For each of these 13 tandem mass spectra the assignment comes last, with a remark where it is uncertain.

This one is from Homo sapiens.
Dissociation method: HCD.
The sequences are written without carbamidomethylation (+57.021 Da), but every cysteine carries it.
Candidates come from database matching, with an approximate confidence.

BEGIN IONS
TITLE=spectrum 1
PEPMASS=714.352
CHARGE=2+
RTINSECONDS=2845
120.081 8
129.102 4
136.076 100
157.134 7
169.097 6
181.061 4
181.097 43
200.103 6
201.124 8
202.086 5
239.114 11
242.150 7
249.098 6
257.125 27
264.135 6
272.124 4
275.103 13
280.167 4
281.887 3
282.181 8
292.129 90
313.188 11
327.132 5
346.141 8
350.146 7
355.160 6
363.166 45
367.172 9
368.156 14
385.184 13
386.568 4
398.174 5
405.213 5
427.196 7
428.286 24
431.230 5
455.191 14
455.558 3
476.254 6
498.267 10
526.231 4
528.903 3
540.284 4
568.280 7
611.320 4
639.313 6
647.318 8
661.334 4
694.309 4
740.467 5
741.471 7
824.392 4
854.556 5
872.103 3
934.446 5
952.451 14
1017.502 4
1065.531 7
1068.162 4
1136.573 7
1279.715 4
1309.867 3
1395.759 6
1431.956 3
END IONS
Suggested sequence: YQAIGAYYIQHT 99%
Peak assignments: 257.125 y2, 385.184 y3, 498.267 y4, 661.334 y5, 824.392 y6, 952.451 y8, 1065.531 y9, 1136.573 y10, 292.129 b2, 363.166 b3, 476.254 b4, 239.114 y2-H2O, 367.172 y3-H2O, 368.156 y3-NH3, 934.446 y8-H2O, 275.103 b2-NH3, 346.141 b3-NH3, 264.135 a2, 200.103 int. QA, 242.150 int. IQ, 313.188 int. QAI, 327.132 int. YY, 398.174 int. AYY, 405.213 int. YIQ, 455.191 int. GAYY, 568.280 int. YYIQ, 136.076 Imm-Y

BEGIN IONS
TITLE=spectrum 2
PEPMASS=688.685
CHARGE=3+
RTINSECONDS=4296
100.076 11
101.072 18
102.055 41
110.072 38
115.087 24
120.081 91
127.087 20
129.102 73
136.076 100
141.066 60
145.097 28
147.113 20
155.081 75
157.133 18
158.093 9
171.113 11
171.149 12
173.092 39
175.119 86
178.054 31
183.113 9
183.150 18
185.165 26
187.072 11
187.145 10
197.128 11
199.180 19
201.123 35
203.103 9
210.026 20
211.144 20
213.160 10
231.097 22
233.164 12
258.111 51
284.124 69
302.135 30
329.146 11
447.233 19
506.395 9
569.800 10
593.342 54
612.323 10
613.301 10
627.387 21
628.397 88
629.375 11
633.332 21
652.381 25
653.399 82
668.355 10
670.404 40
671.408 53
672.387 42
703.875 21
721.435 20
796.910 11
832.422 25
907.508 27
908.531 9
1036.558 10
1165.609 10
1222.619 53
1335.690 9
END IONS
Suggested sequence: ATEVAADALGEEWKGYVVR 99%
Peak assignments: 175.119 y1, 593.342 y5, 721.435 y6, 907.508 y7, 1036.558 y8, 1165.609 y9, 1222.619 y10, 1335.690 y11, 668.355 y11++, 703.875 y12++, 796.910 y14++, 832.422 y15++, 173.092 b2, 302.135 b3, 158.093 y1-NH3, 155.081 b2-H2O, 284.124 b3-H2O, 145.097 a2, 258.111 int. AAD, 329.146 int. AADA, 102.055 Imm-E, 136.076 Imm-Y

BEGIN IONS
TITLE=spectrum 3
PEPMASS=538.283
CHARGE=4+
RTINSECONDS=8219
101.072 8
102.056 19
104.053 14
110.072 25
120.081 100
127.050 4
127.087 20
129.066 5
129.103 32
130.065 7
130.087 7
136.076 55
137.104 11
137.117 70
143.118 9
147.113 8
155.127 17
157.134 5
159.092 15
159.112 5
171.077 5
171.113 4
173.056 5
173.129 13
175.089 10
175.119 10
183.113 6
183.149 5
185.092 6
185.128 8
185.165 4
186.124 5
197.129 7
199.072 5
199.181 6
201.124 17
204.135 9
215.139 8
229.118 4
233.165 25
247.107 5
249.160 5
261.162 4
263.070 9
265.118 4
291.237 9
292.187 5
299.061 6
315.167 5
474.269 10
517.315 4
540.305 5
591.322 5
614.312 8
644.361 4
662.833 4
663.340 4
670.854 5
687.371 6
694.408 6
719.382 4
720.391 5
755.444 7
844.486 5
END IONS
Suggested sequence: FLGDEETVRKAMEAVAAQGK 90%
Peak assignments: 147.113 y1, 204.135 y2, 474.269 y5, 261.162 b2, 129.103 y1-H2O, 130.087 y1-NH3, 186.124 y2-H2O, 315.167 y3-NH3, 233.165 a2, 101.072 Imm-Q, 102.056 Imm-E, 104.053 Imm-M, 120.081 Imm-F

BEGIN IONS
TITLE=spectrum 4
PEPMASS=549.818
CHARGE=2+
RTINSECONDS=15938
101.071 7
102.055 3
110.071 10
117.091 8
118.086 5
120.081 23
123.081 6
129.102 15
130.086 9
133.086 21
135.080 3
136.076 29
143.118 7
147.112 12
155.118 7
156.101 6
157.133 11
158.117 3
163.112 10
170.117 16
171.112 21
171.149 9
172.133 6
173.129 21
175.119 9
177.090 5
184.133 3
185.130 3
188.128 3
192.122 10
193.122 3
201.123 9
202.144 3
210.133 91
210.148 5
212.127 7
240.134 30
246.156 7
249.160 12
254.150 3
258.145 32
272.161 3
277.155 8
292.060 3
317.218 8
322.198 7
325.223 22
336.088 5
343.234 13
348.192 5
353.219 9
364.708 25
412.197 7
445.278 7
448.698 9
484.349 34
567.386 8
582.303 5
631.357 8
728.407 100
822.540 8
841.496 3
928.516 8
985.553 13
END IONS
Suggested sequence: LGSLPWQGLK 99%
Peak assignments: 147.112 y1, 317.218 y3, 445.278 y4, 631.357 y5, 728.407 y6, 364.708 y6++, 841.496 y7, 928.516 y8, 985.553 y9, 171.112 b2, 258.145 b3, 129.102 y1-H2O, 130.086 y1-NH3, 240.134 b3-H2O, 353.219 b4-H2O, 143.118 a2, 412.197 int. PWQ, 582.303 int. PWQGL, 101.071 Imm-Q

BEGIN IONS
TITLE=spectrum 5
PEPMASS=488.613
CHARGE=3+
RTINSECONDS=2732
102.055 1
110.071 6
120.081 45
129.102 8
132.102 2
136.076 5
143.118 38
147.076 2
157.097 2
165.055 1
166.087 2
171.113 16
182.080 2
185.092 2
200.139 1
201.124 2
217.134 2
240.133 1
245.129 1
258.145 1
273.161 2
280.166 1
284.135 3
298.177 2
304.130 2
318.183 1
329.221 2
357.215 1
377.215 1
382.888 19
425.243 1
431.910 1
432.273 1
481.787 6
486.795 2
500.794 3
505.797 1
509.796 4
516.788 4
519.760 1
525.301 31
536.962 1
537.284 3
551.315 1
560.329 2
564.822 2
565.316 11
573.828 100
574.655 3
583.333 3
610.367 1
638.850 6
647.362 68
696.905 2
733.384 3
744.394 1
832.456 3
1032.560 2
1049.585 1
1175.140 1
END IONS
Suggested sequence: AVFPSIVGRPRHQ 99%
Peak assignments: 147.076 y1, 284.135 y2, 537.284 y4, 425.243 y7++, 481.787 y8++, 1049.585 y9, 525.301 y9++, 573.828 y10++, 382.888 y10+++, 647.362 y11++, 431.910 y11+++, 696.905 y12++, 171.113 b2, 318.183 b3, 733.384 y6-NH3, 832.456 y7-NH3, 1032.560 y9-NH3, 516.788 y9-NH3++, 564.822 y10-H2O++, 565.316 y10-NH3++, 638.850 y11-NH3++, 143.118 a2, 129.102 int. VG-CO, 157.097 int. VG, 185.092 int. PS, 201.124 int. SI, 217.134 int. FP-CO, 245.129 int. FP, 280.166 int. PSI-H2O, 298.177 int. PSI, 357.215 int. SIVG, 610.367 int. PSIVGR, 110.071 Imm-H, 120.081 Imm-F

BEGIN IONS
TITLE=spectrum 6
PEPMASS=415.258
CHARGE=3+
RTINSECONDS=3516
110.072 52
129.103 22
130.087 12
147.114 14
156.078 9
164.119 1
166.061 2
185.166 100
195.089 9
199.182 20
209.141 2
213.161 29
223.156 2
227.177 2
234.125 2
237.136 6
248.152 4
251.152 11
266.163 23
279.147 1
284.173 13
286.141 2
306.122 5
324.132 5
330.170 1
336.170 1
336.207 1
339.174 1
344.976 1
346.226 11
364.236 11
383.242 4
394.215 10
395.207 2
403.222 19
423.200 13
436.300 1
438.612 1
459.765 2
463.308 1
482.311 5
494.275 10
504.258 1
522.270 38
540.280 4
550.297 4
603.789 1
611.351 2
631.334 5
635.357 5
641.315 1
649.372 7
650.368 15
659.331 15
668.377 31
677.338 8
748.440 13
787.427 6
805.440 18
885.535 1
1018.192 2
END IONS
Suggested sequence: LVLIHGEVVHK 99%
Peak assignments: 147.114 y1, 284.173 y2, 383.242 y3, 482.311 y4, 611.351 y5, 668.377 y6, 805.440 y7, 403.222 y7++, 459.765 y8++, 213.161 b2, 129.103 y1-H2O, 130.087 y1-NH3, 266.163 y2-H2O, 650.368 y6-H2O, 787.427 y7-H2O, 394.215 y7-H2O++, 185.166 a2, 195.089 int. HG, 199.182 int. LI-CO, 209.141 int. VH-CO, 223.156 int. IH-CO, 227.177 int. LI, 237.136 int. VH, 251.152 int. IH, 286.141 int. GEV, 306.122 int. HGE-H2O, 324.132 int. HGE, 336.207 int. VVH, 364.236 int. LIH, 423.200 int. HGEV, 463.308 int. VLIH, 110.072 Imm-H

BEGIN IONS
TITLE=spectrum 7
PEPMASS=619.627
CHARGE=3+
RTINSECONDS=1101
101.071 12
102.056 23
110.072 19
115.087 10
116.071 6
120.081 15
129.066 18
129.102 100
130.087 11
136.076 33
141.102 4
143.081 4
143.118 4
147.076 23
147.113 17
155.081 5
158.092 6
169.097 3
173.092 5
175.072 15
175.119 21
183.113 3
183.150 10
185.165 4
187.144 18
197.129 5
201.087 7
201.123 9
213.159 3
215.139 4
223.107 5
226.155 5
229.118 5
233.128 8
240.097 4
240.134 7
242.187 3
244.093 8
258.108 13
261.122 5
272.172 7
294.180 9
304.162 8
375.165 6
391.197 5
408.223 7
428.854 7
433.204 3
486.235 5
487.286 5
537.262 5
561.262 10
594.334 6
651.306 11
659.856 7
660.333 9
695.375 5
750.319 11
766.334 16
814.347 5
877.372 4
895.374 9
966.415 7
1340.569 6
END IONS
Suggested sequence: SSTIKPYNAEDNENFK 99%
Peak assignments: 147.113 y1, 294.180 y2, 408.223 y3, 537.262 y4, 651.306 y5, 766.334 y6, 895.374 y7, 966.415 y8, 1340.569 y11, 175.072 b2, 129.102 y1-H2O, 130.087 y1-NH3, 391.197 y3-NH3, 877.372 y7-H2O, 258.108 b3-H2O, 147.076 a2, 375.165 int. PYN, 102.056 Imm-E, 120.081 Imm-F, 136.076 Imm-Y

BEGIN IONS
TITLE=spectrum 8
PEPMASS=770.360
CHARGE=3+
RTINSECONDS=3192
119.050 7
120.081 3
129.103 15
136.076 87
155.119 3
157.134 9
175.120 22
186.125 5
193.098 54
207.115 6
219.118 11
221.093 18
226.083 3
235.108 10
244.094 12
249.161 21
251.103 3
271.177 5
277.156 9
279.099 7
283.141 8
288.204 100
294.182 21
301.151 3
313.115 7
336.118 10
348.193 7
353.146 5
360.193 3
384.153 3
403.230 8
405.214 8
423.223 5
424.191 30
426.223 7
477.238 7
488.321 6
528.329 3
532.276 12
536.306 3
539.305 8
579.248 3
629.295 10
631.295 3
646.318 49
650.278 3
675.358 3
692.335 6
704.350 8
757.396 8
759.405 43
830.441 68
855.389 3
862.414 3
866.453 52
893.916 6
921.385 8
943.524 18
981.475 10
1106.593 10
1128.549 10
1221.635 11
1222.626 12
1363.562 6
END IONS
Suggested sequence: YN[+0.9840]QFAYDGKDYIALNEDLR 98%
Peak assignments: 175.120 y1, 288.204 y2, 403.230 y3, 532.276 y4, 646.318 y5, 759.405 y6, 830.441 y7, 943.524 y8, 1106.593 y9, 675.358 y11++, 279.099 b2, 271.177 y2-NH3, 629.295 y5-NH3, 251.103 a2, 186.125 int. GK, 207.115 int. AY-CO, 235.108 int. AY, 244.094 int. N[+0.9840]Q, 249.161 int. YI-CO, 277.156 int. YI, 301.151 int. DGK, 336.118 int. YDG, 348.193 int. YIA, 120.081 Imm-F, 136.076 Imm-Y

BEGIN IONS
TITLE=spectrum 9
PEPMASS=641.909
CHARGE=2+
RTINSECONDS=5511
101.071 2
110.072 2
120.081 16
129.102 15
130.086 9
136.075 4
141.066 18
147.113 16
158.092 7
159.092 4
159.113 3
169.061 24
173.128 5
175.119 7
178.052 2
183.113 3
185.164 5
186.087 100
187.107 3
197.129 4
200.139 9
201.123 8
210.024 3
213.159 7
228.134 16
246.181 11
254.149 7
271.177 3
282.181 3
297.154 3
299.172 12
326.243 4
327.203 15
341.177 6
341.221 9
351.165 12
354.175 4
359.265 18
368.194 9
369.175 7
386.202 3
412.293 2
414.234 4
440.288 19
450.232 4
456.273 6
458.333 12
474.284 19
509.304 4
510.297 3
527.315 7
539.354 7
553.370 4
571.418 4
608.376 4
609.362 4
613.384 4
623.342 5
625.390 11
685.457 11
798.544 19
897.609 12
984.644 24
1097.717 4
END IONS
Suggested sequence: ANLSVLNLVIVK 99%
Peak assignments: 147.113 y1, 246.181 y2, 359.265 y3, 458.333 y4, 571.418 y5, 685.457 y6, 798.544 y7, 897.609 y8, 984.644 y9, 186.087 b2, 299.172 b3, 386.202 b4, 129.102 y1-H2O, 130.086 y1-NH3, 169.061 b2-NH3, 368.194 b4-H2O, 369.175 b4-NH3, 158.092 a2, 271.177 a3, 159.113 int. SV-CO, 173.128 int. LS-CO, 183.113 int. LS-H2O, 185.164 int. VL-CO, 187.107 int. SV, 200.139 int. NL-CO, 201.123 int. LS, 213.159 int. VL, 228.134 int. NL, 326.243 int. LVI, 327.203 int. VLN, 341.221 int. LNL, 414.234 int. NLSV, 440.288 int. VLNL

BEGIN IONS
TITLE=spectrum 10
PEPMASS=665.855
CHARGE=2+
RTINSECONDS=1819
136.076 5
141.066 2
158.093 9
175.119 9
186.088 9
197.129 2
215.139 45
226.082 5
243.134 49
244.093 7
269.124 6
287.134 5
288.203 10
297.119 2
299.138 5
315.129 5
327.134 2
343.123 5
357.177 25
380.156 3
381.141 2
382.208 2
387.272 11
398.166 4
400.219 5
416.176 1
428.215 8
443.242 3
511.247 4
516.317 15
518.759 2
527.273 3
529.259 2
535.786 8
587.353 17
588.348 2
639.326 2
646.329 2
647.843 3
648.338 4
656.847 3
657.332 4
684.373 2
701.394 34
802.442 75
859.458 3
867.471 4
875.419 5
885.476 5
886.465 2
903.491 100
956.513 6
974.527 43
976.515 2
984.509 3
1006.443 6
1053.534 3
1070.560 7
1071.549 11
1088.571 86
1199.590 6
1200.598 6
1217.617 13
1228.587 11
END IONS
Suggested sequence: IENATTNAEVLR 99%
Peak assignments: 175.119 y1, 288.203 y2, 387.272 y3, 516.317 y4, 587.353 y5, 701.394 y6, 802.442 y7, 903.491 y8, 974.527 y9, 1088.571 y10, 1217.617 y11, 243.134 b2, 357.177 b3, 428.215 b4, 529.259 b5, 158.093 y1-NH3, 684.373 y6-NH3, 885.476 y8-H2O, 886.465 y8-NH3, 443.242 y8-H2O++, 956.513 y9-H2O, 1070.560 y10-H2O, 1071.549 y10-NH3, 535.786 y10-H2O++, 1200.598 y11-NH3, 511.247 b5-H2O, 215.139 a2, 400.219 a4, 656.847 parent-H2O++, 186.088 int. NA, 226.082 int. EN-H2O, 244.093 int. EN, 269.124 int. NAT-H2O, 287.134 int. NAT, 297.119 int. ENA-H2O, 315.129 int. ENA, 416.176 int. ENAT

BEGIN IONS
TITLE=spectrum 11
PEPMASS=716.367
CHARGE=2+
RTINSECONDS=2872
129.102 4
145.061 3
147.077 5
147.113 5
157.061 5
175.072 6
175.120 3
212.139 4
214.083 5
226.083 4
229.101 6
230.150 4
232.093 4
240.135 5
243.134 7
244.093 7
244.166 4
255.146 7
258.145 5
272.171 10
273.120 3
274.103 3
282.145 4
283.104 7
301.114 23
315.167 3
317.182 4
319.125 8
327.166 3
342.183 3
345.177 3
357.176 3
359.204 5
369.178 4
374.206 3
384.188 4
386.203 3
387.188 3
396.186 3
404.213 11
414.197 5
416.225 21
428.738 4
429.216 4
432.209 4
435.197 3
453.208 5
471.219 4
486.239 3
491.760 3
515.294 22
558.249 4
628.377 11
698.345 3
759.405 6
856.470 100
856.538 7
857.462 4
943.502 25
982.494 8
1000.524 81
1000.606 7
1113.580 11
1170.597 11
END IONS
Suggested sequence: SSSGLGSPMIVGSPR 99%
Peak assignments: 175.120 y1, 272.171 y2, 359.204 y3, 416.225 y4, 515.294 y5, 628.377 y6, 856.470 y8, 428.738 y8++, 943.502 y9, 1000.524 y10, 175.072 b2, 319.125 b4, 432.209 b5, 255.146 y2-NH3, 491.760 y10-H2O++, 157.061 b2-H2O, 244.093 b3-H2O, 301.114 b4-H2O, 414.197 b5-H2O, 471.219 b6-H2O, 558.249 b7-H2O, 147.077 a2, 404.213 a5, 145.061 int. SG, 214.083 int. SSG-H2O, 229.101 int. PM, 232.093 int. SSG, 240.135 int. SGL-H2O, 258.145 int. SGL, 315.167 int. SGLG, 342.183 int. PMI, 345.177 int. SSGL, 429.216 int. SPMI

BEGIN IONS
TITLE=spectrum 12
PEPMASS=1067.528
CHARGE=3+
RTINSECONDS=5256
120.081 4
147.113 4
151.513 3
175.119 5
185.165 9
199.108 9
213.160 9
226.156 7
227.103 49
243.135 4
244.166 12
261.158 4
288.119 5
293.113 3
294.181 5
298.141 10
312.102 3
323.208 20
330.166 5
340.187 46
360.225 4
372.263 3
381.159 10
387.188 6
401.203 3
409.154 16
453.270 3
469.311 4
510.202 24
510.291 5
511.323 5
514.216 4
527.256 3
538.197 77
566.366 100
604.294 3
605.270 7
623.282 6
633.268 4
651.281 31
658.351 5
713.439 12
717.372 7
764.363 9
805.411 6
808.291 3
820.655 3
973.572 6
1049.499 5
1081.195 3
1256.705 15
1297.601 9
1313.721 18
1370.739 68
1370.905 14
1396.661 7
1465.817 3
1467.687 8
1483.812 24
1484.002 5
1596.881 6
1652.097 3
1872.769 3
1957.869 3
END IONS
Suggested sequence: [+42.0106]-SKYGPPCPSCPAPEFLGGPSVFLFPPKPK 90%
Peak assignments: 147.113 y1, 244.166 y2, 372.263 y3, 469.311 y4, 566.366 y5, 713.439 y6, 973.572 y8, 226.156 y2-H2O, 120.081 Imm-F

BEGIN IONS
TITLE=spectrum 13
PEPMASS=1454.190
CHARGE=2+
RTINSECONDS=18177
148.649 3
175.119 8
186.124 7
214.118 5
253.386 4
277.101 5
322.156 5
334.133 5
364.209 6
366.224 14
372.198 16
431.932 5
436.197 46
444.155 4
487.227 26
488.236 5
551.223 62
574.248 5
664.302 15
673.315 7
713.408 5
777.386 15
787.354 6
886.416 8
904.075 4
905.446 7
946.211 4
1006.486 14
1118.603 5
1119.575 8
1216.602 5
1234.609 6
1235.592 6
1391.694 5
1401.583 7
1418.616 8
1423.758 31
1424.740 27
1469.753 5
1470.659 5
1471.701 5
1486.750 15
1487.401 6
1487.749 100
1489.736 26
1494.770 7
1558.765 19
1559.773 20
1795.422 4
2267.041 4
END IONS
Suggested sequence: QGSSGGEVTVEMNAAPGTDLTKLLNDM[+15.9949]R 60%
Peak assignments: 175.119 y1, 322.156 y2, 551.223 y4, 664.302 y5, 777.386 y6, 1418.616 b15, 487.227 y4-CH4SO, 1401.583 b15-NH3